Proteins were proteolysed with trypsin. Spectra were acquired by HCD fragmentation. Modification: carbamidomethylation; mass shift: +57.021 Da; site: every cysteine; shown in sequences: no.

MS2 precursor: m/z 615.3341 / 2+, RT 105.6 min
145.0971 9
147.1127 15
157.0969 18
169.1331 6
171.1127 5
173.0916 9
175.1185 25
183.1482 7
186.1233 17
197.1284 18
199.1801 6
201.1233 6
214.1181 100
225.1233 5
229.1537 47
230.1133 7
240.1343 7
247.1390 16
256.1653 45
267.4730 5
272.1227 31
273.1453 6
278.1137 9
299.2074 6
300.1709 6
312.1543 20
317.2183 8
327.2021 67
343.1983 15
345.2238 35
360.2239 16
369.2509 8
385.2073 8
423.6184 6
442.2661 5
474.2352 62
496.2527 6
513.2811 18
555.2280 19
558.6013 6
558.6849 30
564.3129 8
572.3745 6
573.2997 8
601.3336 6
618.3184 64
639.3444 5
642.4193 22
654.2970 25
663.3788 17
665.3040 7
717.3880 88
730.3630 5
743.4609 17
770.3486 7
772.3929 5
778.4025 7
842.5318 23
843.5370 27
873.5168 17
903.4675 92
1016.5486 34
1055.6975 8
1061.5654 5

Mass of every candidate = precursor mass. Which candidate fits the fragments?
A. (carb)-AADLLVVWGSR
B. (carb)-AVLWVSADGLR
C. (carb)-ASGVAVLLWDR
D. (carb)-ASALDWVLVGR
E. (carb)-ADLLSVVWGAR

B. Matched b and y ion counts: 1 for A, 9 for B, 1 for C, 1 for D and 1 for E.

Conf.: near certain, 99%
Annotated peaks: 171.1127 -> internal GL; 175.1185 -> y1; 186.1233 -> a2; 214.1181 -> b2; 299.2074 -> a3; 300.1709 -> internal LW; 327.2021 -> b3; 345.2238 -> y3; 513.2811 -> b4; 618.3184 -> y6; 717.3880 -> y7; 903.4675 -> y8; 1016.5486 -> y9